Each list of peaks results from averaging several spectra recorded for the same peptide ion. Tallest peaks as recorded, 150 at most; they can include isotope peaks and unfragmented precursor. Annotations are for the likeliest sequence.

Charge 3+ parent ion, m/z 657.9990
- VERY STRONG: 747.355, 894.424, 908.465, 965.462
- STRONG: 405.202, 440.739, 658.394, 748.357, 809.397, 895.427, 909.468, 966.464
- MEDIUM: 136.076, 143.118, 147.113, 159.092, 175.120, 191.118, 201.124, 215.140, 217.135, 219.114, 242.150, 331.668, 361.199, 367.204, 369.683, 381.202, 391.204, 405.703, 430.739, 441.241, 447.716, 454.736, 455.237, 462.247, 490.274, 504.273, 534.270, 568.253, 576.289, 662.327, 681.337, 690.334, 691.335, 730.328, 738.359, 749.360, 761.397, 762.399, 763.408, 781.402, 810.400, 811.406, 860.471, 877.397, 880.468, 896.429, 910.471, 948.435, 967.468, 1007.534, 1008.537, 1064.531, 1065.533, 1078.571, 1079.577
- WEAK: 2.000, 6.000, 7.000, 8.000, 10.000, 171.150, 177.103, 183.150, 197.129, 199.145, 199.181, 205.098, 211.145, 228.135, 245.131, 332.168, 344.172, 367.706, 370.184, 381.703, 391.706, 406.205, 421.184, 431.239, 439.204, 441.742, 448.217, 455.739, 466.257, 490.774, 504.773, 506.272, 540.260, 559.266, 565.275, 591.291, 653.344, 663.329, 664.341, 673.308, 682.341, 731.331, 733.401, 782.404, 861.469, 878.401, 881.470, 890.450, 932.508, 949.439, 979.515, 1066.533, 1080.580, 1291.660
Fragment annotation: y1 175.120; y2 361.199; y3 462.247; y4 576.289; y5 690.334; y6 747.355; y7 894.424; y7(2+) 447.716; y8 965.462; y9 1064.531; y12 1291.660; b2 245.131; b5 568.253; b6 681.337; b7 738.359; b7(2+) 369.683; b8 809.397; b8(2+) 405.202; b9 908.465; b9(2+) 454.736; b10 1007.534; b10(2+) 504.273; b11 1078.571; y2-NH3 344.172; y4-NH3 559.266; y5-NH3 673.308; y6-NH3 730.328; y7-NH3 877.397; y7-NH3(2+) 439.204; y8-NH3 948.435; b9-H2O 890.450; a2 217.135; a5 540.260; a6 653.344; a8 781.402; a9 880.468; internal VV-CO 171.150; internal FG-CO 177.103; internal AF-CO 191.118; internal VV 199.145; internal FG 205.098; internal AF 219.114; internal GAV 228.135; internal LGA 242.150; internal PDAH 421.184; internal PDAHL 534.270; internal PDAHLG 591.291; imm. W 159.092; b7(2+) isotope 370.184; b8(2+) isotope 405.703; b8(2+) 2nd isotope 406.205; y7(2+) isotope 448.217; b9(2+) isotope 455.237; b9(2+) 2nd isotope 455.739; b10(2+) isotope 504.773; b6 isotope 682.341; y5 isotope 691.335; y6-NH3 isotope 731.331; y6 isotope 748.357; y6 2nd isotope 749.360; a8 isotope 782.404; b8 isotope 810.400; b8 2nd isotope 811.406; y7-NH3 isotope 878.401; a9 isotope 881.470; y7 isotope 895.427; y7 2nd isotope 896.429; b9 isotope 909.468; b9 2nd isotope 910.471; y8-NH3 isotope 949.439; y8 isotope 966.464; y8 2nd isotope 967.468; b10 isotope 1008.537; y9 isotope 1065.533; y9 2nd isotope 1066.533; b11 isotope 1079.577; b11 2nd isotope 1080.580
Candidate: FPDAHLGAVVAFGNNTWR
Posterior probability: 99%
Modified residues: none
Chemical formula: C91H130N26O24
Protein: Dye-decolorizing peroxidase YfeX (yfeX, P76536)
Order taken from the database: F1-P2, D3-H5

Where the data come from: The sample was taken from Escherichia coli. Method used for fragmentation: HCD.